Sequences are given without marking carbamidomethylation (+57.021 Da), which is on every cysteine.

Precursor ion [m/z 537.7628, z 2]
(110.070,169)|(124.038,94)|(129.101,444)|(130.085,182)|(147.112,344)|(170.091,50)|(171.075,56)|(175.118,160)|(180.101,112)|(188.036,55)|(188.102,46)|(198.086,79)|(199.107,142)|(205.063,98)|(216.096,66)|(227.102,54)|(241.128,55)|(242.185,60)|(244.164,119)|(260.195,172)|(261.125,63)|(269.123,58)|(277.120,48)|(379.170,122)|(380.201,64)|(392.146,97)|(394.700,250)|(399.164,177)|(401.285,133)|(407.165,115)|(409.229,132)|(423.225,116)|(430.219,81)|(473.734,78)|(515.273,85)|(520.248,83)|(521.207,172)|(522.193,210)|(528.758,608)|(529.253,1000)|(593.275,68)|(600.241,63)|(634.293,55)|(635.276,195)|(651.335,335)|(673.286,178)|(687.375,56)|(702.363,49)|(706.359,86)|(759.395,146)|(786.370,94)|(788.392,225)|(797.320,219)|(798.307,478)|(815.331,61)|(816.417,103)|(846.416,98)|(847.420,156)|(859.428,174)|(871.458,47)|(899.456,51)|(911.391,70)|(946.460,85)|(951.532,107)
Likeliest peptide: QSAHDLM(+31.99)IK
Conf.: high, 90%
Alternatives: -
Intensity explained: 68% | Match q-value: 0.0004 | From protein: Uncharacterized protein (Fjoh_0504, A5FMM2) | Position in protein: 283-291 | Species: Flavobacterium johnsoniae | Observed mass: 1073.511 Da
Peak labels:
ion	m/z
y1	147.11
y2	260.20
y3	423.23
y5	651.34
y6	788.39
y6++	394.70
y7	859.43
y7++	430.22
y8	946.46
y8++	473.73
b2	216.10
b7	815.33
y1-H2O	129.10
y1-NH3	130.09
y2-H2O	242.19
b2-H2O	198.09
b3-H2O	269.12
b4-NH3	407.17
b5-H2O	521.21
b5-NH3	522.19
b6-H2O	634.29
b6-NH3	635.28
b7-H2O	797.32
b7-NH3	798.31
b7-H2O++	399.16
b8-NH3	911.39
a2	188.10
p-H2O++	528.76
p-NH3++	529.25
int. LM(+31.99)	277.12
int. DLM(+31.99)	392.15
imm. H	110.07

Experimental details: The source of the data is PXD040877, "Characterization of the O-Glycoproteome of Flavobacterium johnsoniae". Biological source: Flavobacterium johnsoniae UW101. Peptides were generated by digestion with trypsin. Data acquired on Orbitrap Fusion Lumos.